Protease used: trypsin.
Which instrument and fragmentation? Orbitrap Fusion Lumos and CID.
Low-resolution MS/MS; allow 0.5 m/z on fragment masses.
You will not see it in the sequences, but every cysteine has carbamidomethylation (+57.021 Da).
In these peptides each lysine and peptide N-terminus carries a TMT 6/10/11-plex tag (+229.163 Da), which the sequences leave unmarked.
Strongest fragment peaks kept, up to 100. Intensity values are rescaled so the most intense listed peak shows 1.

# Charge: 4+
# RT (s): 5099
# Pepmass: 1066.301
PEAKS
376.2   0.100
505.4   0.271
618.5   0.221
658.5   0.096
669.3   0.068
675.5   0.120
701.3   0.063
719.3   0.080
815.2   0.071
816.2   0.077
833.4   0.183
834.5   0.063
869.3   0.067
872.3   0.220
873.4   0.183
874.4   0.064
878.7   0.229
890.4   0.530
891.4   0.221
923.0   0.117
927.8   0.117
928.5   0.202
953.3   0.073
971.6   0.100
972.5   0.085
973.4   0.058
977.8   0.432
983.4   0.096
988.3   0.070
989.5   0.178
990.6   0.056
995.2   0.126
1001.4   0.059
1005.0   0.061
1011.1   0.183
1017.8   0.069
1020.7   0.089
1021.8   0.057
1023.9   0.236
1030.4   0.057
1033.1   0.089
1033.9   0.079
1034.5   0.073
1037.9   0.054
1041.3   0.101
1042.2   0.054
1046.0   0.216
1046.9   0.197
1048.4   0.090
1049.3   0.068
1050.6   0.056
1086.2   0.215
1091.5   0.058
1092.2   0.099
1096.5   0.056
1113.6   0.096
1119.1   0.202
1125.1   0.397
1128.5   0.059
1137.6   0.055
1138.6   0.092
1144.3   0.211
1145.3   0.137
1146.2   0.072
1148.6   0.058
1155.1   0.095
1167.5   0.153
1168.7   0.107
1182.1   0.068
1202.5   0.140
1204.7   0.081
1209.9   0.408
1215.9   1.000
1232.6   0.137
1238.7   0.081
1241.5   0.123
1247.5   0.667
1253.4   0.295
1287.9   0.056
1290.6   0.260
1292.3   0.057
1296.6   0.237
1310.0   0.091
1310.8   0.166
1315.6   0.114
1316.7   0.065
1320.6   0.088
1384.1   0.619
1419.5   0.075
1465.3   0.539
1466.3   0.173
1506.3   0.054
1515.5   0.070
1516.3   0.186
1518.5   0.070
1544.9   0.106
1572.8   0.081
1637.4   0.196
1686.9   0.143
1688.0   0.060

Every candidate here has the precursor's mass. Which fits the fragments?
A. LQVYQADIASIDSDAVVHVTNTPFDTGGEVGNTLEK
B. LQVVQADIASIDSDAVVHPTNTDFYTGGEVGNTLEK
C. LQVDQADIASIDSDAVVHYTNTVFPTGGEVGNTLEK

LQVVQADIASIDSDAVVHPTNTDFYTGGEVGNTLEK, candidate B. Matching b and y ions: 20 for A, 28 for B and 16 for C.

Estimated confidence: secure
Marked peaks: 376.2: y1 | 505.4: y2 | 618.5: y3 | 719.3: y4 | 833.4: y5 | 890.4: y6 | 989.5: y7 | 1232.6: y10 | 1155.1: y19++ | 1204.7: y20++ | 927.8: y24+++ | 1096.5: b8 | 977.8: b17++ | 1046.0: b18++ | 1202.5: b21++ | 1384.1: b24++ | 1465.3: b25++ | 1572.8: b28++ | 1637.4: b29++ | 1686.9: b30++ | 971.6: y7-H2O | 834.5: y5 isotope | 891.4: y6 isotope | 990.6: y7 isotope